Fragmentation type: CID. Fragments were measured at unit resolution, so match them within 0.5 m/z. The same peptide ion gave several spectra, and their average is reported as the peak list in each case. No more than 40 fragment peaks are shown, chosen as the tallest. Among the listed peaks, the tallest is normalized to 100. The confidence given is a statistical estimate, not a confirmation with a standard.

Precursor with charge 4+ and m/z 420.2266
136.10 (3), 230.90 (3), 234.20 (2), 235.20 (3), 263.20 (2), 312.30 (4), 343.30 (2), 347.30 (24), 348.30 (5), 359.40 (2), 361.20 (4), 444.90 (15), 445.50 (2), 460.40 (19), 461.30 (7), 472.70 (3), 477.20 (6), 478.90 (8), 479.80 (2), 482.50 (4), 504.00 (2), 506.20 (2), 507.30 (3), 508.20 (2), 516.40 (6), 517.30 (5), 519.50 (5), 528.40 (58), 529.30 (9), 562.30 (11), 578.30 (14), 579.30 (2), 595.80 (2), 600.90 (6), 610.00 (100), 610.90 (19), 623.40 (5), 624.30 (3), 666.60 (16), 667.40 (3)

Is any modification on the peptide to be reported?
No.

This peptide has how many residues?
The peptide is 14 residues long.

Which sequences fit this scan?
PHTKFESEVYILSK (prob. 99%)

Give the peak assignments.
610.00 → b10^2
528.40 → b9^2
347.30 → y3
460.40 → y4
666.60 → b11^2
444.90 → b11^3
478.90 → b8^2
461.30 → y4 M+1
623.40 → y5
136.10 → imm(Y)
235.20 → b2
234.20 → y2

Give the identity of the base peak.
The peak at m/z 610.00 is the ion b10^2, which here means the first 10 residues (PHTKFESEVY), charge 2+.